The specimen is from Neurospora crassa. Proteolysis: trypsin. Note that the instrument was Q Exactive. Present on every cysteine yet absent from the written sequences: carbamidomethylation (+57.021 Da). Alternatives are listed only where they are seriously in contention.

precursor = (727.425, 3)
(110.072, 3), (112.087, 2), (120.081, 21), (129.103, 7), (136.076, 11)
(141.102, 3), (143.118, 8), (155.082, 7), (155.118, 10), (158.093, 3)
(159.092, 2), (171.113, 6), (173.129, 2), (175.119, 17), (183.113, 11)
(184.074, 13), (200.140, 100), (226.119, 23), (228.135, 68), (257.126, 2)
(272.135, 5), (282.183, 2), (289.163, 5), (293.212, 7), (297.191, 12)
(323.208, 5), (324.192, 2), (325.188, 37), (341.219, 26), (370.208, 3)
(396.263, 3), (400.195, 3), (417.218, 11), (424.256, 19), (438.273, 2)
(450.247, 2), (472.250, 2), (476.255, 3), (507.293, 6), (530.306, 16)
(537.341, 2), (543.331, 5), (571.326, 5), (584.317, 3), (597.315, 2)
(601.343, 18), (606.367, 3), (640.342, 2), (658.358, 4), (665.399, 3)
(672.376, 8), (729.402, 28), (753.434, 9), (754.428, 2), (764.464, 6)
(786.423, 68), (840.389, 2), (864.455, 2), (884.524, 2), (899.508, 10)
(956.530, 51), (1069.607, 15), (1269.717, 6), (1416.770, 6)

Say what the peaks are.
175.119 y(1) +R; 289.163 y(2) +N; 417.218 y(3) +Q; 530.306 y(4) +L; 601.343 y(5) +A; 672.376 y(6) +A; 729.402 y(7) +G; 786.423 y(8) +G; 899.508 y(9) +L; 956.530 y(10) +G; 1069.607 y(11) +L; 228.135 b(2) +NI; 341.219 b(3) +L; 438.273 b(4) +P; 665.399 b(7) +GAV; 764.464 b(8) +V; 158.093 y(1)-NH3; 272.135 y(2)-NH3; 400.195 y(3)-NH3; 584.317 y(5)-NH3; 323.208 b(3)-H2O; 324.192 b(3)-NH3; 200.140 a(2); 143.118 AV-CO internal; 155.082 PG internal; 171.113 AV internal; 226.119 PGA internal; 257.126 GGAA internal; 325.188 PGAV internal; 424.256 PGAVV internal; 571.326 PGAVVF internal; 112.087 R-NH3 immonium; 120.081 F immonium

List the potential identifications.
NILPGAVVFSLLGLGGAALQNR
Estimated confidence: 99%

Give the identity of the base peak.
What appears at m/z 200.140 is a(2), namely the first 2 residues (NI), charge 1+, minus CO.

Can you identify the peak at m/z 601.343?
The signal at m/z 601.343 corresponds to y(5), namely the last 5 residues (ALQNR), charge 1+.

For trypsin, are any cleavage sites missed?
Zero missed sites.